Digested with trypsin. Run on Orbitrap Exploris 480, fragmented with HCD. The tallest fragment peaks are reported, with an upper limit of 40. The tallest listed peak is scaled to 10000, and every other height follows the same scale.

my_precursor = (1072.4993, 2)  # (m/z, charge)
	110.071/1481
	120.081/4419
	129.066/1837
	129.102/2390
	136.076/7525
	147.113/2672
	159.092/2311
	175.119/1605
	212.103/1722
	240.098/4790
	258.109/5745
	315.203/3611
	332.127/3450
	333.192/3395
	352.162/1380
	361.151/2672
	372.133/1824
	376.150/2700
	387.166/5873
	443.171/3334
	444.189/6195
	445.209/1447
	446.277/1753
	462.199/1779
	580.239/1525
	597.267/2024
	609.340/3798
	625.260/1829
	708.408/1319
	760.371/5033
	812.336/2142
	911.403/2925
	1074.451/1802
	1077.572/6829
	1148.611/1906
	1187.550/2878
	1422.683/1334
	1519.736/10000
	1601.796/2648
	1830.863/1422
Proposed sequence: EQFGYPGGC[Carbamidomethyl]APSNAVYLWK
Confidence: confident
Mods: carbamidomethylation on C9 | Elemental formula: C99H138N24O28S | Precursor mass error: +0.3 ppm | Bonds covered: 11 of 18 | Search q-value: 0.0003 | Precursor neutral mass: 2142.984 Da | Order not shown by the fragments: E1-Q2, F3-G4, G7-C9, P11-A14
Fragment annotation: y14 at 1519.736; Imm-Y at 136.076; y9 at 1077.572; b4-H2O at 444.189; b3-H2O at 387.166; b2 at 258.109; y14^2 at 760.371; b2-H2O at 240.098; Imm-F at 120.081; y4 at 609.340; y2 at 333.192; int. PGGC[Carbamidomethyl]A at 443.171; y1 at 147.113; y1-H2O at 129.102; Imm-W at 159.092; a5 at 597.267; y10 at 1148.611; b5 at 625.260; int. PGGC[Carbamidomethyl] at 372.133; b4 at 462.199; y3 at 446.277; int. PGG at 212.103; y13 at 1422.683; y5 at 708.408